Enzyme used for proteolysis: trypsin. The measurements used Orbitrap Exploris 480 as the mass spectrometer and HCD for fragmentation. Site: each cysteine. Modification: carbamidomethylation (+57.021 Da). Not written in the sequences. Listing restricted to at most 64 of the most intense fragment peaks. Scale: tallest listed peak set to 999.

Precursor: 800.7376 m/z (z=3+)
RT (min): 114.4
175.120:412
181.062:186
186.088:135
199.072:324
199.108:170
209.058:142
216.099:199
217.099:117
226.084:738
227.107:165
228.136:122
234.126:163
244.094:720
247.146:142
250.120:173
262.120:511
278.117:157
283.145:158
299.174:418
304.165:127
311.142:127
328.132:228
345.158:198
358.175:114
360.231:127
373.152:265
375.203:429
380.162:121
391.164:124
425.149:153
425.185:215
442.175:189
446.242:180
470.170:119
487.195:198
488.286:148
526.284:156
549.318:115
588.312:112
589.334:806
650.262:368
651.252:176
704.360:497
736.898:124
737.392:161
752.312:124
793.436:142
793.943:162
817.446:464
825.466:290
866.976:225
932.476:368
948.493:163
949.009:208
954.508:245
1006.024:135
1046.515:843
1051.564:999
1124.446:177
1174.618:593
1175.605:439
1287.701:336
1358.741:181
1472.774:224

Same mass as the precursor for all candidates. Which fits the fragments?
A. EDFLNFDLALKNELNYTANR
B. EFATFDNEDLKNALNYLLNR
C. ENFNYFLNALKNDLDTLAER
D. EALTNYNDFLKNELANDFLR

Option C, ENFNYFLNALKNDLDTLAER. b and y ions matched in the spectrum: 2 for A, 1 for B, 19 for C and 1 for D.

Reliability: 99%
Annotation: 175.120 y1, 304.165 y2, 375.203 y3, 488.286 y4, 589.334 y5, 704.360 y6, 817.446 y7, 932.476 y8, 1046.515 y9, 1174.618 y10, 1287.701 y11, 1358.741 y12, 1472.774 y13, 736.898 y13++, 793.436 y14++, 866.976 y15++, 948.493 y16++, 244.094 b2, 391.164 b3, 358.175 y3-NH3, 226.084 b2-H2O, 373.152 b3-H2O, 487.195 b4-H2O, 650.262 b5-H2O, 651.252 b5-NH3, 216.099 a2, 186.088 NA internal, 228.136 LN internal, 234.126 NF-CO internal, 250.120 NY-CO internal, 262.120 NF internal, 278.117 NY internal, 283.145 YF-CO internal, 299.174 LNA internal, 311.142 YF internal, 425.185 FNY internal, 446.242 FLNA internal, 793.943 y14++ isotope